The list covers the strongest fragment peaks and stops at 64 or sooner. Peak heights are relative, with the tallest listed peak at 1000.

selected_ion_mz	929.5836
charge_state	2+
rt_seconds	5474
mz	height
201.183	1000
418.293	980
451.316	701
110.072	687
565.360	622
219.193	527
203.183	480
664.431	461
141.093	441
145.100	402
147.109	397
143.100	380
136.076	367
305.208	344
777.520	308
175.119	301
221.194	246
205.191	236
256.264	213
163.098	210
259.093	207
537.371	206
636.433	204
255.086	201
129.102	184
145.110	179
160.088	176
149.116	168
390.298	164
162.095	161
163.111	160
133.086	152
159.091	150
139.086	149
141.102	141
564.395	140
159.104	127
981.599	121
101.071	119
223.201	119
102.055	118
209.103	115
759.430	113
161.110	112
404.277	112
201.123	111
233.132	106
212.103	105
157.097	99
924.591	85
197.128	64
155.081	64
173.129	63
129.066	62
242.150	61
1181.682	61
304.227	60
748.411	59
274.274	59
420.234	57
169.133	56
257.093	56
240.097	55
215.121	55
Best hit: (itraq8)-LFVLFGAEILK(itraq8) [secure, 99%]
Modified residues: an iTRAQ 8-plex tag on the N-terminus and an iTRAQ 8-plex tag on K11
Calculated monoisotopic mass: 1857.1589 Da
Precursor error: -3.4 ppm
Share of listed intensity explained: 31%
Bonds covered: 9 of 10
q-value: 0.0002
Protein match: Transaldolase (TALDO1, P37837)
Residues: 87-97
Protein's organism: Homo sapiens
Observed mass: 1857.153 Da
Peak labels: b1 at 418.29 | y1 at 451.32 | b2 at 565.36 | b3 at 664.43 | whole tag at 305.21 | b4 at 777.52 | a2 at 537.37 | a3 at 636.43 | a1 at 390.30 | y2 at 564.40 | b6 at 981.60 | immonium E at 102.06 | b5 at 924.59 | b8 at 1181.68

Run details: Organism: Homo sapiens. Recorded for this sample: material: uterosacral ligament connective tissue. Digestion was done with trypsin. The experiment used Q Exactive as its mass spectrometer.